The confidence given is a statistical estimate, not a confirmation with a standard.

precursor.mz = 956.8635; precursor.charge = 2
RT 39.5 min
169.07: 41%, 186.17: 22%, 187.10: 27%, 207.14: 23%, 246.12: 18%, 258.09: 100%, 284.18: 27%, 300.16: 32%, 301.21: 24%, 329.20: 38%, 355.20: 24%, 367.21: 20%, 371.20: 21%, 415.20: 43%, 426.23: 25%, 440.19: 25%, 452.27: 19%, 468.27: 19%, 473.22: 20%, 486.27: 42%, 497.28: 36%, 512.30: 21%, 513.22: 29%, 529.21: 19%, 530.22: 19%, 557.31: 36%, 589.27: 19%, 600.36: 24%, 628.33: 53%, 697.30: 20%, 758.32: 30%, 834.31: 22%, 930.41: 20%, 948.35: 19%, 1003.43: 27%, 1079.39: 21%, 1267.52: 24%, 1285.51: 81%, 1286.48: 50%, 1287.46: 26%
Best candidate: ADAAPAMPDMGGMGGMGGMGM, probability 90%
PTMs: none; Elemental formula: C74H121N21O26S6; Monoisotopic mass: 1911.7116 Da; Precursor error: +0.4 ppm; Intensity explained: 46%; Backbone bonds with an ion: 9 of 20; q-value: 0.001; Order not fixed by the main ion series: A1-D2, P8-M13, G14-M16, G17-M19, G20-M21
Peak identities:
169.07: 41% b2-H2O, 186.17: 22% none, 187.10: 27% b2, 207.14: 23% y2, 246.12: 18% none, 258.09: 100% b3, 284.18: 27% none, 300.16: 32% none, 301.21: 24% none, 329.20: 38% b4, 355.20: 24% none, 367.21: 20% none, 371.20: 21% none, 415.20: 43% none, 426.23: 25% b5, 440.19: 25% none, 452.27: 19% y5, 468.27: 19% none, 473.22: 20% none, 486.27: 42% none, 497.28: 36% b6, 512.30: 21% none, 513.22: 29% none, 529.21: 19% none, 530.22: 19% none, 557.31: 36% none, 589.27: 19% none, 600.36: 24% a7, 628.33: 53% b7, 697.30: 20% y8, 758.32: 30% none, 834.31: 22% none, 930.41: 20% none, 948.35: 19% none, 1003.43: 27% none, 1079.39: 21% none, 1267.52: 24% y14-H2O, 1285.51: 81% y14, 1286.48: 50% y14 iso1, 1287.46: 26% none

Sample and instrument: Experimental condition: organism: enrichment culture (Acetobacterium wieringae and Comamonas sp.); material: cells; medium: H2/bicarbonate minimal medium; treatment: no isoprene; time: 10 days. The digesting enzyme was trypsin. Instrument and fragmentation method: Orbitrap Fusion Lumos, HCD. Fragment masses are of low resolution, good to about 0.5 m/z.